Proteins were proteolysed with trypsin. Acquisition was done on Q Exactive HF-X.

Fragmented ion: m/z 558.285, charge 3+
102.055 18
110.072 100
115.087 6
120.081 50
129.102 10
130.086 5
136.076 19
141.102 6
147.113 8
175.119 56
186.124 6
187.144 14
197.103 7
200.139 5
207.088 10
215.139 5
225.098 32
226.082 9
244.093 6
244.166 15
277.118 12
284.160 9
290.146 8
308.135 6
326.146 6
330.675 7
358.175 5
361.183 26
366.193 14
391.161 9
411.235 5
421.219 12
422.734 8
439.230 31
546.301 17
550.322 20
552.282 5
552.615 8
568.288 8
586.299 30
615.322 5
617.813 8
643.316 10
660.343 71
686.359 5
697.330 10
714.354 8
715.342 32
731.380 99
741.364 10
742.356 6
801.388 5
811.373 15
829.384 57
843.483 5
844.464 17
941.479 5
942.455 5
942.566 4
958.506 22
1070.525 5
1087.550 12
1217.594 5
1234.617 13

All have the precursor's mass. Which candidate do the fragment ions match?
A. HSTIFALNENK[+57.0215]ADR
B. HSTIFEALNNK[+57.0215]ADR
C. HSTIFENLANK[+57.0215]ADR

The answer is C, HSTIFENLANK[+57.0215]ADR. b and y ions with a match: 13 for A, 16 for B and 21 for C.

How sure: 90%
Identified fragments: 175.119 (y1) | 290.146 (y2) | 361.183 (y3) | 546.301 (y4) | 660.343 (y5) | 330.675 (y5++) | 731.380 (y6) | 366.193 (y6++) | 844.464 (y7) | 422.734 (y7++) | 958.506 (y8) | 1087.550 (y9) | 1234.617 (y10) | 617.813 (y10++) | 225.098 (b2) | 326.146 (b3) | 439.230 (b4) | 586.299 (b5) | 715.342 (b6) | 358.175 (b6++) | 829.384 (b7) | 643.316 (y5-NH3) | 714.354 (y6-NH3) | 941.479 (y8-NH3) | 1070.525 (y9-NH3) | 1217.594 (y10-NH3) | 207.088 (b2-H2O) | 308.135 (b3-H2O) | 421.219 (b4-H2O) | 568.288 (b5-H2O) | 697.330 (b6-H2O) | 811.373 (b7-H2O) | 197.103 (a2) | 411.235 (a4) | 801.388 (a7) | 552.282 (p-H2O+++) | 552.615 (p-NH3+++) | 187.144 (int. TI-CO) | 215.139 (int. TI) | 226.082 (int. EN-H2O) | 244.093 (int. EN) | 277.118 (int. FE) | 391.161 (int. FEN) | 102.055 (immonium E) | 110.072 (immonium H) | 120.081 (immonium F)